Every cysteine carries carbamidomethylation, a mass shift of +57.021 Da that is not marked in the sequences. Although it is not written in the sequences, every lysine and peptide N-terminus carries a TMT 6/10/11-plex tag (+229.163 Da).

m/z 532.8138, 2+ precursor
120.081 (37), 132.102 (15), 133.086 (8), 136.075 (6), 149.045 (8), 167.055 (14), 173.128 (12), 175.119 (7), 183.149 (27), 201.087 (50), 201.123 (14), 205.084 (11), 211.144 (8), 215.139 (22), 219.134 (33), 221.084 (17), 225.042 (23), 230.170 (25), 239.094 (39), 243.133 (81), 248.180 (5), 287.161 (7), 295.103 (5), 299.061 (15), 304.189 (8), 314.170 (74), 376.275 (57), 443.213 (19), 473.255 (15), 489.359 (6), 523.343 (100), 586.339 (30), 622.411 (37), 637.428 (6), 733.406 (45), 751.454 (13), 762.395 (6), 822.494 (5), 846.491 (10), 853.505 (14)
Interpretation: NELFLSL
How sure: 0.95
Modifications: only the fixed ones
Molecular formula: C47[13C]4H82N9[15N]O14
Mass error: +1.3 ppm
Intensity explained: 24%
Backbone bonds with an ion: 5 of 6
Precursor neutral mass: 1063.613 Da
Termini: one end was not made by the enzyme
Residues the ladder does not order: N1-E2
Ions assigned: 120.081 = immonium F, 132.102 = y1, 201.123 = y2-H2O, 219.134 = y2, 230.170 = whole tag, 473.255 = b2, 586.339 = b3, 733.406 = b4, 846.491 = b5

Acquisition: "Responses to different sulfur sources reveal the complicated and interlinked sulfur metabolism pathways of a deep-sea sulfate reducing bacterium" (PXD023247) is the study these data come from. Organism of origin: Oceanidesulfovibrio marinus. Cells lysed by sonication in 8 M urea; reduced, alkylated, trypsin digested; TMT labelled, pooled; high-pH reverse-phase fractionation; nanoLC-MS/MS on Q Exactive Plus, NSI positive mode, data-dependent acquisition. The sample: run type: fraction series; strain: CS1; material: cells. Proteolytic enzyme: trypsin. Peptides were fragmented with HCD and the spectra were recorded on Q Exactive Plus.